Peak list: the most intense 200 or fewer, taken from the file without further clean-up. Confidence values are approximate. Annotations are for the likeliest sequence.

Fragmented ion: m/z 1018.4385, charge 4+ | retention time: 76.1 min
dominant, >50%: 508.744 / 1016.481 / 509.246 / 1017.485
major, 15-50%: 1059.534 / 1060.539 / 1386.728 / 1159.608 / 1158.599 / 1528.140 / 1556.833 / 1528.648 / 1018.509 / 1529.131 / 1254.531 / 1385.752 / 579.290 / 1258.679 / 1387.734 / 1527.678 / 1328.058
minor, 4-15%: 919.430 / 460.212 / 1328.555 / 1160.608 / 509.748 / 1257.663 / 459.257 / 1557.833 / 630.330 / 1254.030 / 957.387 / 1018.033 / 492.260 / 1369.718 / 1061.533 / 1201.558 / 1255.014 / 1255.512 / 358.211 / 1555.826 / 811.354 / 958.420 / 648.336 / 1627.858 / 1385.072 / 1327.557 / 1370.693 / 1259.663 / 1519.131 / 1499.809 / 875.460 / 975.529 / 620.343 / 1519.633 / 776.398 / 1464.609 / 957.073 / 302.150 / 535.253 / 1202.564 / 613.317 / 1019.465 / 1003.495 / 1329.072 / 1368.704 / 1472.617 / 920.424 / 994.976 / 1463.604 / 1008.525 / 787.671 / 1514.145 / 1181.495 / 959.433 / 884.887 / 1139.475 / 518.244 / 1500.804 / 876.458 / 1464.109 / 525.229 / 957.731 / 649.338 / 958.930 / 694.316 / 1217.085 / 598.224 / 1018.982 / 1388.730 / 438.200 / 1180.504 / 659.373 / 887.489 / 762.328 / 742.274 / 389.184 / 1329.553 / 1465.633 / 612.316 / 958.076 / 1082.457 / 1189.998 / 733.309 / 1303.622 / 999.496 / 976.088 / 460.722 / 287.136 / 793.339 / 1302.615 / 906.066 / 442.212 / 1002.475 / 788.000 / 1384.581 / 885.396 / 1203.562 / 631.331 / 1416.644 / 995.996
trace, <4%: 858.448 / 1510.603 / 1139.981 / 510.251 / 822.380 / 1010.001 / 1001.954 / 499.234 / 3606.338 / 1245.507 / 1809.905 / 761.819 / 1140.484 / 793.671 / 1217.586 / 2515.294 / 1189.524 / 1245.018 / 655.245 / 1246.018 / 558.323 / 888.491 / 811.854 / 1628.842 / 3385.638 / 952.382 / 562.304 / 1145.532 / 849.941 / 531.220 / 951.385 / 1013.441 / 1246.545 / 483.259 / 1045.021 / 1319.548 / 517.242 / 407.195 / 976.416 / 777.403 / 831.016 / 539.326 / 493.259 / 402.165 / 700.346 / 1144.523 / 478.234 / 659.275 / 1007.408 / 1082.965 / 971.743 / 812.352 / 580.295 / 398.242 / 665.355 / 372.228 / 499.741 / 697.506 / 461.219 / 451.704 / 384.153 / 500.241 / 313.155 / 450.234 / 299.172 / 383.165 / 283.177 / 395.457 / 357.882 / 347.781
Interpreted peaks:
| m/z | ion |
|---|---|
| 287.136 | internal TGQ |
| 389.184 | internal SGML |
| 438.200 | internal PPQD |
| 451.704 | y8-NH3++ |
| 460.212 | y8++ |
| 492.260 | y4 |
| 508.744 | y9++ |
| 509.246 | y9++ 13C |
| 509.748 | y9++ 13C2 |
| 510.251 | y9++ 13C3 |
| 525.229 | internal PPQDS |
| 579.290 | y5 |
| 580.295 | y5 13C |
| 598.224 | b6 |
| 655.245 | b7 |
| 694.316 | y6 |
| 733.309 | b15++ |
| 742.274 | b8 |
| 761.819 | b16++ |
| 811.354 | b17++ |
| 811.854 | b17++ 13C |
| 812.352 | b17++ 13C2 |
| 822.380 | y7 |
| 884.887 | b18++ |
| 885.396 | b18++ 13C |
| 919.430 | y8 |
| 957.387 | b27+++ |
| 958.420 | b19++ |
| 1001.954 | b20++ |
| 1016.481 | y9 |
| 1017.485 | y9 13C |
| 1139.475 | b22++ |
| 1139.981 | b22++ 13C |
| 1140.484 | b22++ 13C2 |
| 1144.523 | y10 |
| 1145.532 | y10 13C |
| 1181.495 | b23-NH3++ |
| 1189.998 | b23++ |
| 1201.558 | y11 |
| 1202.564 | y11 13C |
| 1203.562 | y11 13C2 |
| 1302.615 | y12 |
| 1303.622 | y12 13C |
| 1319.548 | b25-NH3++ |
| 1328.058 | b25++ |
| 1328.555 | b25++ 13C |
| 1385.072 | b26++ |
| 1416.644 | y13 |
| 1465.633 | b15 |
| 1514.145 | y27-NH3++ |
| 1519.131 | b29-H2O++ |
| 1519.633 | b29-H2O++ 13C |
| 1528.140 | b29++ |
| 1528.648 | b29++ 13C |
Proposed peptide: DNSGSHGSPTSGMLHGVFFSC[+57.0215]N[+0.9840]TEFNTGQPPQDSPYGR (high, 85%)
Elemental formula: C172H248N50O62S2; Monoisotopic mass: 4069.7232 Da; Error: +0.4 ppm; Intensity explained: 41%; Cleavages seen: 21 of 37; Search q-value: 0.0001; Organism: Mus musculus; Precursor neutral mass: 4069.725 Da

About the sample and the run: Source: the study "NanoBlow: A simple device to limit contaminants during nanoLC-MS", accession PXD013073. The sample was sourced from Mus musculus. The study tests a simple gas-curtain device (NanoBlow) that keeps contaminant ions out of the mass spectrometer inlet during nanoLC-MS. A mouse brain tryptic digest was injected repeatedly at two peptide loads to follow contaminant build-up and peptide identifications over many injections. Experimental condition: material: brain tryptic digest; dose: 100 ng peptide injected. Proteins were proteolysed with trypsin. Note that the data were acquired on Q Exactive with HCD fragmentation.